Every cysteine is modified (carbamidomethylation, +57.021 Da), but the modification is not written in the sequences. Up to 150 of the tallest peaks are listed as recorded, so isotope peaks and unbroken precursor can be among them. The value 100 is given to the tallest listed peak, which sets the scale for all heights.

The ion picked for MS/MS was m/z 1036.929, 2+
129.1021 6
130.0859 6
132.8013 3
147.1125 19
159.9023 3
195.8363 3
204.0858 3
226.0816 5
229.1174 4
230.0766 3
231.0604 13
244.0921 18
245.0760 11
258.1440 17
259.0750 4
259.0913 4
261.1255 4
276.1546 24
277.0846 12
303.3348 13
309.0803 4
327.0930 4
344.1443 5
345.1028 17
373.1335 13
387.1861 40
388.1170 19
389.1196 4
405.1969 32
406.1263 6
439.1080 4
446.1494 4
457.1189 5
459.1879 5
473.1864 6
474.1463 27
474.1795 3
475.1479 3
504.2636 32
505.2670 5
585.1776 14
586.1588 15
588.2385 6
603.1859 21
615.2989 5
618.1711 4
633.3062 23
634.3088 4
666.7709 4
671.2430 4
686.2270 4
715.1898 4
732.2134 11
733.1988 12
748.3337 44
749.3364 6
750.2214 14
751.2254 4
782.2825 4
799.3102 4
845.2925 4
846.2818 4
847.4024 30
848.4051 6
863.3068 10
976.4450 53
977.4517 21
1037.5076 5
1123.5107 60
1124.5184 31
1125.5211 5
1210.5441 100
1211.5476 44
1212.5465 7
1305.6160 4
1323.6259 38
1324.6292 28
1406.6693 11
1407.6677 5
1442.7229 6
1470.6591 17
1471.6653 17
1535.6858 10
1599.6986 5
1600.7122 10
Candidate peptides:
1. DDNEEM[+15.9949]LSFEVDEVEEK (0.99)
Calculated mass: 2071.8416 Da; Backbone bonds with an ion: 15 of 16; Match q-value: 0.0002; Protein: Uncharacterized protein (AWC38_SpisGene4534, A0A2B4SQ90); Position in protein: 93-109; Organism: Stylophora pistillata; Measured neutral mass: 2071.843 Da; Order not fixed by the main ion series: none
Ions assigned:
| m/z | ion |
|---|---|
| 147.11 | y1 |
| 276.15 | y2 |
| 405.20 | y3 |
| 504.26 | y4 |
| 633.31 | y5 |
| 748.33 | y6 |
| 847.40 | y7 |
| 976.45 | y8 |
| 1123.51 | y9 |
| 1210.54 | y10 |
| 1323.63 | y11 |
| 1470.66 | y12 |
| 1599.70 | y13 |
| 231.06 | b2 |
| 345.10 | b3 |
| 474.15 | b4 |
| 603.19 | b5 |
| 750.22 | b6 |
| 863.31 | b7 |
| 129.10 | y1-H2O |
| 130.09 | y1-NH3 |
| 258.14 | y2-H2O |
| 387.19 | y3-H2O |
| 615.30 | y5-H2O |
| 1305.62 | y11-H2O |
| 1406.67 | y12-CH4SO |
| 327.09 | b3-H2O |
| 457.12 | b4-NH3 |
| 585.18 | b5-H2O |
| 586.16 | b5-NH3 |
| 686.23 | b6-CH4SO |
| 732.21 | b6-H2O |
| 733.20 | b6-NH3 |
| 799.31 | b7-CH4SO |
| 845.29 | b7-H2O |
| 846.28 | b7-NH3 |
| 446.15 | a4 |
| 226.08 | int. NE-H2O |
| 229.12 | int. EV |
| 230.08 | int. DN |
| 244.09 | int. NE |
| 245.08 | int. DE |
| 259.08 | int. EM[+15.9949]-H2O |
| 259.09 | int. EE |
| 261.13 | int. M[+15.9949]L |
| 277.08 | int. EM[+15.9949] |
| 344.14 | int. EVD |
| 373.13 | int. NEE |
| 388.12 | int. EEM[+15.9949]-H2O |
| 406.13 | int. EEM[+15.9949] |
| 473.19 | int. EVDE |
| 389.12 | int. EEM[+15.9949]-H2O 13C |
| 475.15 | b4 13C |
| 505.27 | y4 13C |
| 634.31 | y5 13C |
| 749.34 | y6 13C |
| 751.23 | b6 13C |
| 848.41 | y7 13C |
| 977.45 | y8 13C |
| 1124.52 | y9 13C |
| 1125.52 | y9 13C2 |
| 1211.55 | y10 13C |
| 1212.55 | y10 13C2 |
| 1324.63 | y11 13C |
| 1407.67 | y12-CH4SO 13C |
| 1471.67 | y12 13C |
| 1600.71 | y13 13C |

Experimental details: Digestion: trypsin. Measured on Q Exactive HF.